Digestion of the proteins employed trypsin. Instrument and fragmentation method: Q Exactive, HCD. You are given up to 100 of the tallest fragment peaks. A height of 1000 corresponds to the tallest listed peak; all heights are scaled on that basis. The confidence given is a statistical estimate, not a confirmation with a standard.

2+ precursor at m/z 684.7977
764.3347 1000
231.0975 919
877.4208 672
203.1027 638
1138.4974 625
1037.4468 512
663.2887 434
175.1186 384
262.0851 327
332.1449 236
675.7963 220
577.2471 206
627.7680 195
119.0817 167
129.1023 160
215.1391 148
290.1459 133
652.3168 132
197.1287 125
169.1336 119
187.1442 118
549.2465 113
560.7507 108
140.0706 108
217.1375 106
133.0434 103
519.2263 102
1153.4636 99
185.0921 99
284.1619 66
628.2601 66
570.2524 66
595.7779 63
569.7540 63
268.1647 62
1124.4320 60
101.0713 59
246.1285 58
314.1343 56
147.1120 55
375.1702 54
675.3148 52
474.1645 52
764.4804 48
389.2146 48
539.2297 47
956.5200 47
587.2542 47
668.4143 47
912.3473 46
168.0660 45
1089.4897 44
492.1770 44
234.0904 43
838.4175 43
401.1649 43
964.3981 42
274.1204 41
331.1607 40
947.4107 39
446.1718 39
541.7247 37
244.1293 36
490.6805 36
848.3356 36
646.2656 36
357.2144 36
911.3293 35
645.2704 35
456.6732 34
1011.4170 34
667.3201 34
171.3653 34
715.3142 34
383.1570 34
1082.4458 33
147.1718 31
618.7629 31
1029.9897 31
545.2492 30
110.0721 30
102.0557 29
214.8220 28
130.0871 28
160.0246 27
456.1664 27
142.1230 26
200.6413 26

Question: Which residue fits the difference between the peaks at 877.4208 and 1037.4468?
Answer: Observed 160.0260, residue mass 160.0306, matched to cysteine (C) with carbamidomethylation.

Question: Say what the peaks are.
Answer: y1 = 175.1186, y2 = 290.1459, y3 = 389.2146, y4 = 549.2465, y5 = 663.2887, y6 = 764.3347, y7 = 877.4208, y8 = 1037.4468, y8^2+ = 519.2263, y9 = 1138.4974, y9^2+ = 569.7540, b2 = 231.0975, b3 = 332.1449, b4 = 492.1770, y5-18 = 645.2704, y5-17 = 646.2656, y9-18^2+ = 560.7507, b3-18 = 314.1343, b4-18 = 474.1645, b5-18 = 587.2542, a2 = 203.1027, prec-18^2+ = 675.7963, internal LT-28 = 187.1442, internal LT-18 = 197.1287, internal LT = 215.1391, internal TC[+57.0215]-28 = 234.0904, internal C[+57.0215]L-28 = 246.1285, internal TC[+57.0215] = 262.0851, internal C[+57.0215]L = 274.1204, internal TC[+57.0215]L = 375.1702, immonium E = 102.0557, immonium C(cam) = 133.0434, y9^2+ isotope = 570.2524

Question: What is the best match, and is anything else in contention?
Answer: TETC[+57.0215]LTNC[+57.0215]VDR (confidence 0.99)

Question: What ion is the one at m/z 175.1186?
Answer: The peak at m/z 175.1186 belongs to y1, i.e. the last residue (R), charge 1+.

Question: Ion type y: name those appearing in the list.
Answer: y1, y2, y3, y4, y5, y6, y7, y8 and y9.

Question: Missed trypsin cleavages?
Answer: No site was missed.

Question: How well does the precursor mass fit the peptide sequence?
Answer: The m/z should be 684.7978 in theory, so the error is -0.1 ppm.